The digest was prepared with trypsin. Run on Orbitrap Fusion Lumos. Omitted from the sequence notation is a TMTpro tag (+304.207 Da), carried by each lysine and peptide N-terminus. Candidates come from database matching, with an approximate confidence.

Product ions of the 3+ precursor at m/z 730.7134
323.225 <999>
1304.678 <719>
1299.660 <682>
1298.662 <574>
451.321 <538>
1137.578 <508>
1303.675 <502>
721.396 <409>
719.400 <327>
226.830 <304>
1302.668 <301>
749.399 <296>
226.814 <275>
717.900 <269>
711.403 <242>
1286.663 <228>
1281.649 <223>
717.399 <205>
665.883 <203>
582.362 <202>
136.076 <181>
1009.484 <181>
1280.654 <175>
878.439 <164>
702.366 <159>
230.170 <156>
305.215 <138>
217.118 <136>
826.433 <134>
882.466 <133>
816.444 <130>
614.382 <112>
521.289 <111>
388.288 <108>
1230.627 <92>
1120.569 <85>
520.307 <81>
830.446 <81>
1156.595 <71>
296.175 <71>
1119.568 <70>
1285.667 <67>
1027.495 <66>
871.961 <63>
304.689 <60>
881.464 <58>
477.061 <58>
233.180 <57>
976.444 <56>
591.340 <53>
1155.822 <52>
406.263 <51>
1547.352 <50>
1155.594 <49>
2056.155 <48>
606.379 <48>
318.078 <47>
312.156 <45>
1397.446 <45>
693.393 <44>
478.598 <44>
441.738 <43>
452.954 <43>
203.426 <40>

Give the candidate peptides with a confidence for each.
TNAQYISEYSDYK
P(correct): 99%

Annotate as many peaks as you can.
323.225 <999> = unknown
1304.678 <719> = unknown
1299.660 <682> = unknown
1298.662 <574> = unknown
451.321 <538> = y1
1137.578 <508> = unknown
1303.675 <502> = unknown
721.396 <409> = unknown
719.400 <327> = b4
226.830 <304> = unknown
1302.668 <301> = unknown
749.399 <296> = unknown
226.814 <275> = unknown
717.900 <269> = unknown
711.403 <242> = y3-18
1286.663 <228> = unknown
1281.649 <223> = unknown
717.399 <205> = unknown
665.883 <203> = unknown
582.362 <202> = unknown
136.076 <181> = imm Y
1009.484 <181> = unknown
1280.654 <175> = unknown
878.439 <164> = unknown
702.366 <159> = unknown
230.170 <156> = unknown
305.215 <138> = whole tag
217.118 <136> = unknown
826.433 <134> = unknown
882.466 <133> = b5
816.444 <130> = y4
614.382 <112> = y2
521.289 <111> = unknown
388.288 <108> = unknown
1230.627 <92> = unknown
1120.569 <85> = unknown
520.307 <81> = b2
830.446 <81> = unknown
1156.595 <71> = unknown
296.175 <71> = unknown
1119.568 <70> = unknown
1285.667 <67> = unknown
1027.495 <66> = unknown
871.961 <63> = unknown
304.689 <60> = unknown
881.464 <58> = unknown
477.061 <58> = unknown
233.180 <57> = unknown
976.444 <56> = unknown
591.340 <53> = b3
1155.822 <52> = unknown
406.263 <51> = b1
1547.352 <50> = unknown
1155.594 <49> = unknown
2056.155 <48> = unknown
606.379 <48> = unknown
318.078 <47> = unknown
312.156 <45> = unknown
1397.446 <45> = unknown
693.393 <44> = unknown
478.598 <44> = unknown
441.738 <43> = unknown
452.954 <43> = unknown
203.426 <40> = unknown

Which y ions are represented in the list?
y1, y2 and y4.

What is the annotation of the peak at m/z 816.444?
The peak at m/z 816.444 belongs to y4, i.e. the last 4 residues (SDYK), charge 1+.

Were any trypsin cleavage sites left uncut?
No missed cleavages.